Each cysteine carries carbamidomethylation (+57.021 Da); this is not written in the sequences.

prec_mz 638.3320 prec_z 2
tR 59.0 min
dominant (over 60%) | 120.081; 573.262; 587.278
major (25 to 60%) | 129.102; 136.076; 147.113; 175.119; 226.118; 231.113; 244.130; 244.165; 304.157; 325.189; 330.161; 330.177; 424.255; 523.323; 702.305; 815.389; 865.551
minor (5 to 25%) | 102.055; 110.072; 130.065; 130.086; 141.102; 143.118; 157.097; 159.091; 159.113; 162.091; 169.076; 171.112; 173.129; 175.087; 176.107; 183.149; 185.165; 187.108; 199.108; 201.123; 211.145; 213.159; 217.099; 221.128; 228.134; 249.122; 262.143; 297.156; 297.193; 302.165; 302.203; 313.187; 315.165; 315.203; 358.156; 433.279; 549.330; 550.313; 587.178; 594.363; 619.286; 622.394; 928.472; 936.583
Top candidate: FTVLLN[+0.9840]GPEER
How sure: very high
Modifications: deamidation on N6
Formula: C57H90N14O19
Calculated mass: 1274.6507 Da
Bond coverage: 6 of 10
Source protein: Calmodulin (PHATRDRAFT_30394, B7GAU1)
Taxon: Phaeodactylum tricornutum
Order not shown by the fragments: F1-T2, G7-E10
Assigned peaks: 587.278: y5, 120.081: imm. F, 231.113: b2-H2O, 702.305: y6, 175.119: y1, 330.177: b3-H2O, 815.389: y7, 249.122: b2, 221.128: a2, 928.472: y8, 102.055: imm. E

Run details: The sample derives from Phaeodactylum tricornutum. The sample: strain: Pt1 CCMP2561; material: cells; time: 7 days. Digested with trypsin. Fragmentation: HCD; instrument: Q Exactive HF.